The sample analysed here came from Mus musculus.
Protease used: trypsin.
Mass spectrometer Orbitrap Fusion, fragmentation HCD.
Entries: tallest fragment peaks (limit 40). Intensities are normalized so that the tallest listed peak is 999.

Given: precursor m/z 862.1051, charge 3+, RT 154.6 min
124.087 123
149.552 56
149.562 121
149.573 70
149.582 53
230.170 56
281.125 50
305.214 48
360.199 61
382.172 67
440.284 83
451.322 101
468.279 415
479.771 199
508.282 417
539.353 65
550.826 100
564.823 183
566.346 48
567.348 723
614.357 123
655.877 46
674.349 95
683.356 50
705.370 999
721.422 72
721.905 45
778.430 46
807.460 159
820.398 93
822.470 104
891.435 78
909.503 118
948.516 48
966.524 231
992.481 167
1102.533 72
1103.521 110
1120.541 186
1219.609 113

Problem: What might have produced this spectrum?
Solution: [+304.2071]-YVPGTSGPSNTVQTADPFTGAGR
Certainty: 99%
Runners-up: none in contention

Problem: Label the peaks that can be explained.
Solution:
m/z 360.199: y4
m/z 705.370: y7
m/z 820.398: y8
m/z 891.435: y9
m/z 992.481: y10
m/z 1120.541: y11
m/z 1219.609: y12
m/z 468.279: b1
m/z 567.348: b2
m/z 721.422: b4
m/z 822.470: b5
m/z 909.503: b6
m/z 966.524: b7
m/z 1102.533: y11-H2O
m/z 1103.521: y11-NH3
m/z 948.516: b7-H2O
m/z 440.284: a1
m/z 539.353: a2
m/z 305.214: cleaved tag

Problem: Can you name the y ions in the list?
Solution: y4, y7, y8, y9, y10, y11 and y12.

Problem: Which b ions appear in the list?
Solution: b1, b2, b4, b5, b6 and b7.